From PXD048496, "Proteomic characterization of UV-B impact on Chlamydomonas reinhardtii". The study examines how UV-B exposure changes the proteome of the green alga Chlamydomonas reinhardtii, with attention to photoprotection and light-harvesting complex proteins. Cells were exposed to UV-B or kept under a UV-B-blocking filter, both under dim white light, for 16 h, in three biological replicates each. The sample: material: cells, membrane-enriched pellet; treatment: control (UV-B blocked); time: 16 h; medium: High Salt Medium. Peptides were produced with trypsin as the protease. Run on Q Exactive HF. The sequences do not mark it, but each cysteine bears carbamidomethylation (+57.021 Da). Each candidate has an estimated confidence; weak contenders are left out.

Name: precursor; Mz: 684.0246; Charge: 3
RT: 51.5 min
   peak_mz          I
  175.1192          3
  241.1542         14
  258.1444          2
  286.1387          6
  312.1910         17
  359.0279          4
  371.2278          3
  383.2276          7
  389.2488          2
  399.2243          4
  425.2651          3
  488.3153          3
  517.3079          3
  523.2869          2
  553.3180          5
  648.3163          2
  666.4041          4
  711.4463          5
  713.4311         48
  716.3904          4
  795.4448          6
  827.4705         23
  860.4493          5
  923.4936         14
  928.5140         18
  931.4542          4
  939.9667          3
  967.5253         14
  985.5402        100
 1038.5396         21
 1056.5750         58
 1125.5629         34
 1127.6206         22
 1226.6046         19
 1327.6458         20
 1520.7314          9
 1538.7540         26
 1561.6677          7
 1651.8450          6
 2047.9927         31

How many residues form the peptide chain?
It contains 18 residues.

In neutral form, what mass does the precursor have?
2049.052 Da = 3 × (m/z − 1.00728).

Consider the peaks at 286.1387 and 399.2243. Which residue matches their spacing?
Gap 113.0856: leucine or isoleucine (L/I), residue mass 113.0841.

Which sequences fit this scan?
N[Deamidated]GLLLPNTTSDQELQHIR
Reliability: 0.95

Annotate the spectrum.
175.12 is y1 | 425.27 is y3 | 553.32 is y4 | 666.40 is y5 | 795.44 is y6 | 923.49 is y7 | 1038.54 is y8 | 1125.56 is y9 | 1226.60 is y10 | 1327.65 is y11 | 1538.75 is y13 | 1651.85 is y14 | 286.14 is b3 | 399.22 is b4 | 1520.73 is y13-H2O | 258.14 is a3 | 371.23 is a4

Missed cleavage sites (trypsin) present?
Count: 0.